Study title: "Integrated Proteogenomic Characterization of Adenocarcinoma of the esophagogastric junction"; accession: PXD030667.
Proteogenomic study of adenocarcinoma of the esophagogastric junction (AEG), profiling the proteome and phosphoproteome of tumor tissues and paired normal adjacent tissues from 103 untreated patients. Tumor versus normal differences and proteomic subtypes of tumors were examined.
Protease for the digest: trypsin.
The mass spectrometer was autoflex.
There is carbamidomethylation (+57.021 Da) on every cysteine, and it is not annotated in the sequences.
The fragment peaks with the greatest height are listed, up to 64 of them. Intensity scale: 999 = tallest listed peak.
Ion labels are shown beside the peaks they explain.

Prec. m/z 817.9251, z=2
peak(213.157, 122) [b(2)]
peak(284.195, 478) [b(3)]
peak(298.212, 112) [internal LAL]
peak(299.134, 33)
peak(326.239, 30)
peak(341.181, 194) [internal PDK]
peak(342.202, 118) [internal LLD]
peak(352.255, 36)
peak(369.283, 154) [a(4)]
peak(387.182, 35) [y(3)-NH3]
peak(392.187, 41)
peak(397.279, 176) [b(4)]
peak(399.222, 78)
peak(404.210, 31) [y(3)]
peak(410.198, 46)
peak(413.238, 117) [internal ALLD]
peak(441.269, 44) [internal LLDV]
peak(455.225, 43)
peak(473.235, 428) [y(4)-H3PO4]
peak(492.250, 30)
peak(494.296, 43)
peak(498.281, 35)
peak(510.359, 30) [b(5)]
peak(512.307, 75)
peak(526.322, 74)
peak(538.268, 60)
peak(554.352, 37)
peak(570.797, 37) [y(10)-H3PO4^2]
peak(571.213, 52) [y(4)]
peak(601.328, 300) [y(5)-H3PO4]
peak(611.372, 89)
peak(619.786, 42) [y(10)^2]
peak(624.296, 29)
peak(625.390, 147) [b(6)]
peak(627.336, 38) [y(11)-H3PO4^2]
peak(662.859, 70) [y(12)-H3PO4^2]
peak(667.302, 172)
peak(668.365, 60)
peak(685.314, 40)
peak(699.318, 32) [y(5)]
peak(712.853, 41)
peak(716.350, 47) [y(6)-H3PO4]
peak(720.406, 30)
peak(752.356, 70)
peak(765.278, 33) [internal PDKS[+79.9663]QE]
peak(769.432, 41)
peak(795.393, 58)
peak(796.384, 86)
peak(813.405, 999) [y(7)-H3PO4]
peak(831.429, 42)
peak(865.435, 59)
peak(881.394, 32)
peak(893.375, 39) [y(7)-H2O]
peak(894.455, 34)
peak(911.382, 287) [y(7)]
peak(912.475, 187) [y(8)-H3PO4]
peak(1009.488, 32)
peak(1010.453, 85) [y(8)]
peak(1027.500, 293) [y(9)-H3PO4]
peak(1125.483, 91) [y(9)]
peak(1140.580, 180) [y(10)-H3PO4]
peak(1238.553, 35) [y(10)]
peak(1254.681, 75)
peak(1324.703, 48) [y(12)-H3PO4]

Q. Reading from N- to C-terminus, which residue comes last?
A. Lysine, i.e. K.

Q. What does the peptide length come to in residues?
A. A total of 14 residues.

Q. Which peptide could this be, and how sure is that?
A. VLALLDVPDKS[+79.9663]QEK
ID confidence: high, 99%
Close rivals: nothing close

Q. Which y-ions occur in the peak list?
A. y3, y4, y5, y7, y8, y9 and y10.